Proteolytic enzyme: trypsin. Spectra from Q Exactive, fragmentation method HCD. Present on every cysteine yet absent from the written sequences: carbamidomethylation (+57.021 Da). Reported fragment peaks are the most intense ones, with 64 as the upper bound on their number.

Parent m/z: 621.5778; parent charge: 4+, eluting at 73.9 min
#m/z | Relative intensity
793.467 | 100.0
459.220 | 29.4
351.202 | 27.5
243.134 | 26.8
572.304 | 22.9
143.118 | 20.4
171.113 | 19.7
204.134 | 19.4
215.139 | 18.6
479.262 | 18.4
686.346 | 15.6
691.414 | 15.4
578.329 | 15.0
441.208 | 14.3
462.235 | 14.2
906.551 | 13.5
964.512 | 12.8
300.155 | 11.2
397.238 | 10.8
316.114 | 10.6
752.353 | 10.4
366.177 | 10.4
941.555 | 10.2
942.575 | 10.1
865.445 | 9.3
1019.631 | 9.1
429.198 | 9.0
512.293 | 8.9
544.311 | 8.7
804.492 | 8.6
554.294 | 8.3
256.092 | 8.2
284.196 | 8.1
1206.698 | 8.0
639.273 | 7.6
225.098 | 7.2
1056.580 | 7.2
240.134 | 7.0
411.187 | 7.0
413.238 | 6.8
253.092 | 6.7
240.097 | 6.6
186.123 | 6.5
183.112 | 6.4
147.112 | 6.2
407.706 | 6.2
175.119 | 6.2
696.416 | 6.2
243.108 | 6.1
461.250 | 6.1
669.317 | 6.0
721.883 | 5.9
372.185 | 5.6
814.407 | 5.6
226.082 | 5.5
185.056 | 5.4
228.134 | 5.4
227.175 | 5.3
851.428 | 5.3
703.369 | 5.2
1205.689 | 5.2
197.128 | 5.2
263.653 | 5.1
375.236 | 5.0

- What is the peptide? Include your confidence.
  KEGGSINQQVDSALDHLLVQFGK, near certain

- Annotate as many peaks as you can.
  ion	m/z
y(1)	147.11
y(2)-H2O	186.12
y(2)	204.13
y(4) 2+	240.13
int(ALD)	300.16
y(3)	351.20
int(LDH)	366.18
b(4)	372.19
b(8) 2+	407.71
b(5)-H2O	441.21
b(5)	459.22
y(4)-H2O	461.25
y(4)-NH3	462.24
y(4)	479.26
a(6)	544.31
b(6)-H2O	554.29
b(6)	572.30
y(5)	578.33
b(7)-NH3	669.32
b(7)	686.35
y(6)	691.41
y(13) 2+	721.88
y(7)	804.49
b(8)	814.41
y(8)	941.56
y(9)	1056.58